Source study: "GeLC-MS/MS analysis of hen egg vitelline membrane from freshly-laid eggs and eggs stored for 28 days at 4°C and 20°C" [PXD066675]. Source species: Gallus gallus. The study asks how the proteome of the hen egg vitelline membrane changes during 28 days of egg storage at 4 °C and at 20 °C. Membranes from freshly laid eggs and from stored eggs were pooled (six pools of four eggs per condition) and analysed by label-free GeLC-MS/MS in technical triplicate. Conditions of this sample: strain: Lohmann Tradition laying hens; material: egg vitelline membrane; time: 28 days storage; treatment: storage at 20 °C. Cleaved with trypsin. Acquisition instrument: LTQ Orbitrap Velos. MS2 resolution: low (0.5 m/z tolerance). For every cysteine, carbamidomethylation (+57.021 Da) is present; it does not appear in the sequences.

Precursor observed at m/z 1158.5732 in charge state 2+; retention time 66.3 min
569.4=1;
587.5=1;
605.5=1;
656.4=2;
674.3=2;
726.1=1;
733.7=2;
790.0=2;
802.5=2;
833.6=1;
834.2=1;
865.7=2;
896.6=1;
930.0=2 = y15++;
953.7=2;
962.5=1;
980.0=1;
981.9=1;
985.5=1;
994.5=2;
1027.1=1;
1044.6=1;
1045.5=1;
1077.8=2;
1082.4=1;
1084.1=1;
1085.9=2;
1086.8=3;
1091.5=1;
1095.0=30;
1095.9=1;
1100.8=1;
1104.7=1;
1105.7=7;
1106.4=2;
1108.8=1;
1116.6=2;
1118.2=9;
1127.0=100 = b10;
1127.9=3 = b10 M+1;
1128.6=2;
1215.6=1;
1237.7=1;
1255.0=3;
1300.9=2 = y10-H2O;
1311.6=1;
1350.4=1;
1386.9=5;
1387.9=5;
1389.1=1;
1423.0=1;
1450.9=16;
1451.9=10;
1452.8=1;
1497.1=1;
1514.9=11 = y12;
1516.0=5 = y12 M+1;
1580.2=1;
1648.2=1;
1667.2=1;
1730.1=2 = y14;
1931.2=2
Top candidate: VTEQESKPVQM(ox)M(ox)YQIGLFR (high)
Mods: oxidation on M11 and oxidation on M12
Formula: C101H162N26O32S2
Calculated mass: 2315.1290 Da
Cleavages seen: 4 of 18
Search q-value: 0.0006
Residues whose order the peaks leave open: V1-Q4, S6-K7, P8-Q10, M11-R19